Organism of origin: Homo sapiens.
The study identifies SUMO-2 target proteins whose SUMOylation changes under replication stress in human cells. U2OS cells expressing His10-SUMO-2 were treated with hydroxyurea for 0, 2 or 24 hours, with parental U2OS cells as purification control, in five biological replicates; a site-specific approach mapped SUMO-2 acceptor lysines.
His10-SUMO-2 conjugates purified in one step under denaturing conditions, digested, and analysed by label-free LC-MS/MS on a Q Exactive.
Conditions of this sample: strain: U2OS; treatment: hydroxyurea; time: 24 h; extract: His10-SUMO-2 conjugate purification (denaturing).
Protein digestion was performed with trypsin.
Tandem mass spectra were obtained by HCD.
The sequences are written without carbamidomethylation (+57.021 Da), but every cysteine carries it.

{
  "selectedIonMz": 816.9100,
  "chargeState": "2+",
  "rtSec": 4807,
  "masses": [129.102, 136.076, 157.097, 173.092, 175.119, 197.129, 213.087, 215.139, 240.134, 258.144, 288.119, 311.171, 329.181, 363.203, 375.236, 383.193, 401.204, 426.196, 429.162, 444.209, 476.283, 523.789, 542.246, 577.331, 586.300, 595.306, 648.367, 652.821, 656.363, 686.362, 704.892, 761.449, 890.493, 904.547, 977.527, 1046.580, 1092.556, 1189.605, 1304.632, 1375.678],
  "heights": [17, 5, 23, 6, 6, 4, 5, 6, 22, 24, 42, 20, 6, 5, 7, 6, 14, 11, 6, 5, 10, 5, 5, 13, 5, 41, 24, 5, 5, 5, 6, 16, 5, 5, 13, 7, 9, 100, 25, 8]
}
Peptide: (+43.01)-LTADPDSEIATTSLR (99%)
Precursor error: +3.2 ppm | Residues the ladder does not order: S13-L14
Interpreted peaks:
* 129.102 = a(1)
* 157.097 = b(1)
* 173.092 = internal TA
* 175.119 = y(1)
* 213.087 = internal DP
* 240.134 = b(2)-18
* 258.144 = b(2)
* 288.119 = internal TAD
* 311.171 = b(3)-18
* 329.181 = b(3)
* 375.236 = y(3)
* 401.204 = internal SEIA
* 426.196 = b(4)-18
* 429.162 = internal PDSE
* 444.209 = b(4)
* 476.283 = y(4)
* 542.246 = internal PDSEI
* 577.331 = y(5)
* 586.300 = y(11)-18^2
* 595.306 = y(11)^2
* 648.367 = y(6)
* 652.821 = y(12)^2
* 761.449 = y(7)
* 890.493 = y(8)
* 977.527 = y(9)
* 1092.556 = y(10)
* 1189.605 = y(11)
* 1304.632 = y(12)
* 1375.678 = y(13)